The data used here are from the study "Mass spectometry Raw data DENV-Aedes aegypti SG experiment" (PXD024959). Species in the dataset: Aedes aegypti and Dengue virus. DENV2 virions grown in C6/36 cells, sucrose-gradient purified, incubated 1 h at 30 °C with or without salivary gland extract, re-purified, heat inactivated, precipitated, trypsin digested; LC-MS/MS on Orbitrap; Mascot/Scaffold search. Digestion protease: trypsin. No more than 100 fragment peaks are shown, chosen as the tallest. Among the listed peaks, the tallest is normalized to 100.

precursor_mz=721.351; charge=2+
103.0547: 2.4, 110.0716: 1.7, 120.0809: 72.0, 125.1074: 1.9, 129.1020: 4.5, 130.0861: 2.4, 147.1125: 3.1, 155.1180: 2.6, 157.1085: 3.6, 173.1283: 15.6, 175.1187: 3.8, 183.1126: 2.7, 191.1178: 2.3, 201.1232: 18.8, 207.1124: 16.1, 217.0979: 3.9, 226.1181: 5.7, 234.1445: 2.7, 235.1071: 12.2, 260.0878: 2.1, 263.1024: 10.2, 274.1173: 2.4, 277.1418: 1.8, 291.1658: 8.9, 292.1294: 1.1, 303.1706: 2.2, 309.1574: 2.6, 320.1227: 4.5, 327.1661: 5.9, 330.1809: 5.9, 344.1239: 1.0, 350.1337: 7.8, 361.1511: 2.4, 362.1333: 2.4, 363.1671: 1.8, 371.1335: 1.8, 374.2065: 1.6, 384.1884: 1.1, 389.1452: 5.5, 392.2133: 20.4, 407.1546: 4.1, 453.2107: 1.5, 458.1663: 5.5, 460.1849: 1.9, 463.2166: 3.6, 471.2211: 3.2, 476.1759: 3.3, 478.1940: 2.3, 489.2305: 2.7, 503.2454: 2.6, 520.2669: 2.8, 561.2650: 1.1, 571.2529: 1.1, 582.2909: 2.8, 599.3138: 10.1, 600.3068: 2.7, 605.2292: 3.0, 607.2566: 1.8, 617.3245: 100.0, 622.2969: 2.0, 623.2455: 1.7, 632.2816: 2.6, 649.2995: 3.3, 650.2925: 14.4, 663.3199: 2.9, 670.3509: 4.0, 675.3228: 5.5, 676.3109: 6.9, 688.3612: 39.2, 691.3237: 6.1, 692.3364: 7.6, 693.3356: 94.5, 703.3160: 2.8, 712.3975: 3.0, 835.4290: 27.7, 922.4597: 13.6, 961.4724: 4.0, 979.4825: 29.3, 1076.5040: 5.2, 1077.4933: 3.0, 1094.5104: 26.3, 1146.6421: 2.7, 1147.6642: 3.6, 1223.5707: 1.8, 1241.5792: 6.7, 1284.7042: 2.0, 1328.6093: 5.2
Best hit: LSFDGSFAPQTGSK [0.99]
Modified residues: none | Molecular formula: C64H96N16O22 | Intensity explained: 70% | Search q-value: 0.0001 | Order not shown by the fragments: none
Explained peaks: {"y6+": 617.3245, "imm. F": 120.0809, "y7+": 688.3612, "y10+": 979.4825, "y8+": 835.4290, "y11+": 1094.5104, "y4+": 392.2133, "b2+": 201.1232, "internal SF-CO": 207.1124, "a2+": 173.1283, "y9+": 922.4597, "internal SF": 235.1071, "internal FD": 263.1024, "y6-H2O+": 599.3138, "y3+": 291.1658, "internal SFD": 350.1337, "y12+": 1241.5792, "internal PQT": 327.1661, "b3-H2O+": 330.1809, "internal PQ": 226.1181, "y11-H2O+": 1076.5040, "y13+": 1328.6093, "internal FDG": 320.1227, "y1-H2O+": 129.1020, "internal SFDG": 407.1546, "y7-H2O+": 670.3509, "y10-H2O+": 961.4724, "internal SF-H2O": 217.0979, "b4+": 463.2166, "internal PQTGS": 471.2211, "y1+": 147.1125, "y5+": 520.2669, "b2-H2O+": 183.1126, "y2+": 234.1445, "y5-NH3+": 503.2454, "internal PQT-H2O": 309.1574, "internal GSF-H2O": 274.1173, "y1-NH3+": 130.0861, "internal DGS": 260.0878, "y12-H2O+": 1223.5707, "internal GSFA": 363.1671, "y4-H2O+": 374.2065, "internal GSF": 292.1294, "internal PQTG": 384.1884}